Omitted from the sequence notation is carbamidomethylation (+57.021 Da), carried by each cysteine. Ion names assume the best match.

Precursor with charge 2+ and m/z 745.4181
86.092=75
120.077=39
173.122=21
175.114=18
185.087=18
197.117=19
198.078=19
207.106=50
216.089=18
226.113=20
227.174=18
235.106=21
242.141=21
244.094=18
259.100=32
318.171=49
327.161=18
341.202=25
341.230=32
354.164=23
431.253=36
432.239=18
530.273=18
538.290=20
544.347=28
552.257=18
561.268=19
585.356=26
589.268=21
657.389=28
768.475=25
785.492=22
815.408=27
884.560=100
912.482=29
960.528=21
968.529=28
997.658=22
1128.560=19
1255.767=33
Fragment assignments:
431.25  y4
544.35  y5 +L
785.49  y7 +QL
884.56  y8 +V
997.66  y9 +I
235.11  b2 +YA
768.48  y7-NH3
589.27  b6-NH3
815.41  b8-H2O
Plausible peptides:
1) YAGSNIVQLLIGNK - highly likely, 90%
Formula: C67H112N18O20; Mass error: -5.6 ppm; Bonds covered: 6 of 13; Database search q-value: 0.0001; Source protein: Ras-related protein Rab-43 (RAB43, Q86YS6); Organism: Homo sapiens; Precursor neutral mass: 1488.822 Da; Order taken from the database: Y1-A2, G3-N5, Q8-L9, I11-K14

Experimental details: The sample was obtained from Homo sapiens. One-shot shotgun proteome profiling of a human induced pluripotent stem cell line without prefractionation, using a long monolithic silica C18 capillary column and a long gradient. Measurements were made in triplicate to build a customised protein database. Recorded for this sample: strain: 201B7 induced pluripotent stem cell line (passage 32); material: cell lysate tryptic digest. Proteins were cut into peptides with trypsin. Acquisition instrument: TripleTOF 5600.